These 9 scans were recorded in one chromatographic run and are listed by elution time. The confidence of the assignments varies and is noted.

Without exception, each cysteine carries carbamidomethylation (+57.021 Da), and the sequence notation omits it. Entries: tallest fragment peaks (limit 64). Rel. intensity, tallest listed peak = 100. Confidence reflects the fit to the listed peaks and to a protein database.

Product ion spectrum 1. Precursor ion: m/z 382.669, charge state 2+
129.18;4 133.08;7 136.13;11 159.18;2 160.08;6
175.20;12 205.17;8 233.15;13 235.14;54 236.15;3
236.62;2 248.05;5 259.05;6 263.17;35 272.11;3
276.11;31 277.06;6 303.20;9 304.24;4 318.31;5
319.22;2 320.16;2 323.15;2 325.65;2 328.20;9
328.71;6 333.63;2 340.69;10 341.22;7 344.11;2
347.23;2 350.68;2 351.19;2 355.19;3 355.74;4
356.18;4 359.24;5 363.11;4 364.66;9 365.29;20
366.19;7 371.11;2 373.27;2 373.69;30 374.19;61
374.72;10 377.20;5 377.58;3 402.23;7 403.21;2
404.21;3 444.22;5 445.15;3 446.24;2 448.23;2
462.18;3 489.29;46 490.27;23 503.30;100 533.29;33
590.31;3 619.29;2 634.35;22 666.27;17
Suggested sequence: unidentified
Neutral mass: 763.323 Da

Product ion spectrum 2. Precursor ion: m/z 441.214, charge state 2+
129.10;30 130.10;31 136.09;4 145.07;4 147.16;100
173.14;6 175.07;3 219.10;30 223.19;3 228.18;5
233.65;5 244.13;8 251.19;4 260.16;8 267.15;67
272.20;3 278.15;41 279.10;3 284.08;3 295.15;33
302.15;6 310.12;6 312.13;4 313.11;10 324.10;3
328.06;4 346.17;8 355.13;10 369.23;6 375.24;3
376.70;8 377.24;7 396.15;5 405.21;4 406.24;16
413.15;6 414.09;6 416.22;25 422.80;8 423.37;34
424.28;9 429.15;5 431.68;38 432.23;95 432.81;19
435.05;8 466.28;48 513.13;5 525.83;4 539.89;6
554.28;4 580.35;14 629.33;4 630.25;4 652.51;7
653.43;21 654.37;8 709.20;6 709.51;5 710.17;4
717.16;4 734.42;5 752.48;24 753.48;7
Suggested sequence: EVVEDYK
Reliability: 0.50
Other possibilities: EESLEFK (0.20)
The evidence is split between these peptides.
Neutral mass: 880.413 Da
Ions assigned under the best match: y1-H2O at 129.10; imm Y at 136.09; y1 at 147.16; precursor-H2O++ at 432.23; y5 at 653.43; y5 isotope at 654.37; y6-H2O at 734.42; y6 at 752.48; y6 isotope at 753.48

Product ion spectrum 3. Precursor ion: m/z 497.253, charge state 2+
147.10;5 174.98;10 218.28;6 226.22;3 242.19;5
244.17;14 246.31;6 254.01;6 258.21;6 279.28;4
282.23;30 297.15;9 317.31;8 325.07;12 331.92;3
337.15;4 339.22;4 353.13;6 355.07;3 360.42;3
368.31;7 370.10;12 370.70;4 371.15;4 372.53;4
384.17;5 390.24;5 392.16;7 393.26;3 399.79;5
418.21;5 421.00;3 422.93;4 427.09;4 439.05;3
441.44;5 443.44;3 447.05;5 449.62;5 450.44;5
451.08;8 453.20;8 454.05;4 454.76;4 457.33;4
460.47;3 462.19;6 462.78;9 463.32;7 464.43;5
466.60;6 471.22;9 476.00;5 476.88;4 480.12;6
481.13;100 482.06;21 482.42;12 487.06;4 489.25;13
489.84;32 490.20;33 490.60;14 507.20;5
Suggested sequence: no peptide assigned
Neutral mass: 992.491 Da

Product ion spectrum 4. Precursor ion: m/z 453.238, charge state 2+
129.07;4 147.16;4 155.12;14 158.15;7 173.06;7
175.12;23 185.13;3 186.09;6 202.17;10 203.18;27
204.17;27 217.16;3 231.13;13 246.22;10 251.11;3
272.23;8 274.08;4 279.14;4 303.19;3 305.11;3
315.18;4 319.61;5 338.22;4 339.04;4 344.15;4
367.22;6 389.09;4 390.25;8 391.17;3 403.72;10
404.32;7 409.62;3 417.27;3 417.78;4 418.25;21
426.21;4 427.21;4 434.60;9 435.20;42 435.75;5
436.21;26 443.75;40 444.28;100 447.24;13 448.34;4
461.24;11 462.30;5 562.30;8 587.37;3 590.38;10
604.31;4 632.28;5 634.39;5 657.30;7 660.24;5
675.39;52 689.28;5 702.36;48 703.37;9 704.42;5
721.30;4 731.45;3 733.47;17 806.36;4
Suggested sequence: VMLDKDGK
Reliability: 0.98
Other possibilities: none found
PTMs: none | Elemental formula: C38H68N10O13S | Explained intensity: 47% | Neutral mass: 904.461 Da
Ions assigned: y1-H2O at 129.07; y1 at 147.16; y2-H2O at 186.09; a2 at 203.18; y2 at 204.17; b2 at 231.13; y6++ at 338.22; b3 at 344.15; y7++ at 403.72; precursor-H2O++ at 444.28; y4 at 447.24; y4 isotope at 448.34; y5 at 562.30; b5 at 587.37; y6-H2O at 657.30; y6 at 675.39; b6 at 702.36; b6 isotope at 703.37; y7 at 806.36

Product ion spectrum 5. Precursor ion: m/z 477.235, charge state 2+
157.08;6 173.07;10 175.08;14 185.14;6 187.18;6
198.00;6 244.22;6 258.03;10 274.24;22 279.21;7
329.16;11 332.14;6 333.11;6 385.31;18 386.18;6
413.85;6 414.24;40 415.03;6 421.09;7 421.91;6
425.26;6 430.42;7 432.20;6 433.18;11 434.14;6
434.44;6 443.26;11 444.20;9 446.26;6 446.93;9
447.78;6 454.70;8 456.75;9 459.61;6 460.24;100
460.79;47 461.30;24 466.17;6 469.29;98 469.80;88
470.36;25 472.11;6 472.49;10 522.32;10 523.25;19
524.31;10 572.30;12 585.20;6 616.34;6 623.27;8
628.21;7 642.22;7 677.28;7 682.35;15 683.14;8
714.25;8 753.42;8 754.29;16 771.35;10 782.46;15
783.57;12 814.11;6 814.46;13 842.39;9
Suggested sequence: no peptide assigned
Neutral mass: 952.455 Da

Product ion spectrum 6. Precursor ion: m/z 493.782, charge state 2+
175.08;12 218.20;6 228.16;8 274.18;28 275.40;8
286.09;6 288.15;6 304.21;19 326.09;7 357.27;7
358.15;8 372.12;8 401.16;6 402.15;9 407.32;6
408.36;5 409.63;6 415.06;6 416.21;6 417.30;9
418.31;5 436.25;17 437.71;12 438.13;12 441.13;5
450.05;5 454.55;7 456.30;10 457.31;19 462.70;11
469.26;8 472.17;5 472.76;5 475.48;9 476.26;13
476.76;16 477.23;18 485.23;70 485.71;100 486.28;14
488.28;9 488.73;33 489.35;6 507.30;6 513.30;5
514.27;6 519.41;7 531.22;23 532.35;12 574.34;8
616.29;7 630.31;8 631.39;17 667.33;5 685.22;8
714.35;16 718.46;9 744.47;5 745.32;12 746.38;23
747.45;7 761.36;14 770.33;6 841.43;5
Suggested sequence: none found
Neutral mass: 985.549 Da

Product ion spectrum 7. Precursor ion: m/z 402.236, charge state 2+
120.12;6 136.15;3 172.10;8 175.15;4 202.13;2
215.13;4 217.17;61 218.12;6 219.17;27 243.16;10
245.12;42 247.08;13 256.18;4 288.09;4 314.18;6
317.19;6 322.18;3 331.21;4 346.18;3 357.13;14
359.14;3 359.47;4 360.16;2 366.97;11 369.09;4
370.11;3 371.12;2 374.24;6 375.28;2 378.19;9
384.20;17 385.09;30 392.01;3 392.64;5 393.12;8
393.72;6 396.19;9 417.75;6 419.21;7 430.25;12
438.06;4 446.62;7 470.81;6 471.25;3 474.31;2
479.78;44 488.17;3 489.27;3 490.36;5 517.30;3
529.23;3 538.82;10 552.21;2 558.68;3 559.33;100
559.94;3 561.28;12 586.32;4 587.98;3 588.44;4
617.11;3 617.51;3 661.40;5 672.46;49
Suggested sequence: MLEIVAK
Reliability: 0.75
Other possibilities: none found
Neutral mass: 802.457 Da
Ions assigned: a2 at 217.17; y2 at 218.12; b2 at 245.12; y3 at 317.19; a3 at 346.18; b3-NH3 at 357.13; b3 at 374.24; b3 isotope at 375.28; precursor-H2O++ at 393.12; y4 at 430.25; y5 at 559.33; b5 at 586.32; y6 at 672.46

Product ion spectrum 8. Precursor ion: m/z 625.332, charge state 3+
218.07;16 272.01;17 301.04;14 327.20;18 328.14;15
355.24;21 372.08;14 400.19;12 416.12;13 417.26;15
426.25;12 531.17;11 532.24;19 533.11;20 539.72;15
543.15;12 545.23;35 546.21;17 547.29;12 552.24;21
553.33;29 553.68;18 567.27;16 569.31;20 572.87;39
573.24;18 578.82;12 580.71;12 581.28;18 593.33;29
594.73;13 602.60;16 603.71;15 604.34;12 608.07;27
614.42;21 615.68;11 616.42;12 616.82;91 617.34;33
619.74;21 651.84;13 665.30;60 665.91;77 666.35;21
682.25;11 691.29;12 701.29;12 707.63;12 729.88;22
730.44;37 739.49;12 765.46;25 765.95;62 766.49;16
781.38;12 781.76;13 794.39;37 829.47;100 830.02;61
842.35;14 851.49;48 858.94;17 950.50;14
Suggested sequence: LLDLSFTSLGPAGGEAIGR
Reliability: 0.50
Other possibilities: none found
Neutral mass: 1872.974 Da
Ions assigned: y3-H2O at 327.20; y4 at 416.12; y5 at 545.23; y5 isotope at 546.21; b11++ at 572.87; y13++ at 593.33; b14++ at 665.30; b15++ at 729.88; y8 at 730.44; b16++ at 765.46

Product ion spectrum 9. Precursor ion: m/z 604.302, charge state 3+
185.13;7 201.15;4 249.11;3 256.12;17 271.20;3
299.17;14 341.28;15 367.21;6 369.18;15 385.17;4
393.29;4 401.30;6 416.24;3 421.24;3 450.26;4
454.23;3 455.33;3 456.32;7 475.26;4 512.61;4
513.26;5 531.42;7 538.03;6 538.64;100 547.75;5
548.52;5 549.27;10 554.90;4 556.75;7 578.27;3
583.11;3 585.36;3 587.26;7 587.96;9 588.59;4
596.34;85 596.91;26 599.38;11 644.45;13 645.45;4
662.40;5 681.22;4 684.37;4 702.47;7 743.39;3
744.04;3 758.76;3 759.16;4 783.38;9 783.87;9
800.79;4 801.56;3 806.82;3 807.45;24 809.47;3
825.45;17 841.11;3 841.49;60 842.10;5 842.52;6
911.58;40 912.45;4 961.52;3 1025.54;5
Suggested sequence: unassigned
Neutral mass: 1809.884 Da

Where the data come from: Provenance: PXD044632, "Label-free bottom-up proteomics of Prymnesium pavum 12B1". organism=Prymnesium parvum. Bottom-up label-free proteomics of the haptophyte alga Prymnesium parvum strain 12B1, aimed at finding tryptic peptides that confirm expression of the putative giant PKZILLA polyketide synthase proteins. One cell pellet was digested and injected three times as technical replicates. Experimental condition: strain: 12B1; material: lyophilized cell pellet; extract: tryptic peptides (urea/SDS lysate). The protein sample was treated with trypsin for digestion. The peptide ions were fragmented by CID; the mass spectrometer was Orbitrap Fusion. Low-resolution MS/MS; allow 0.5 m/z on fragment masses.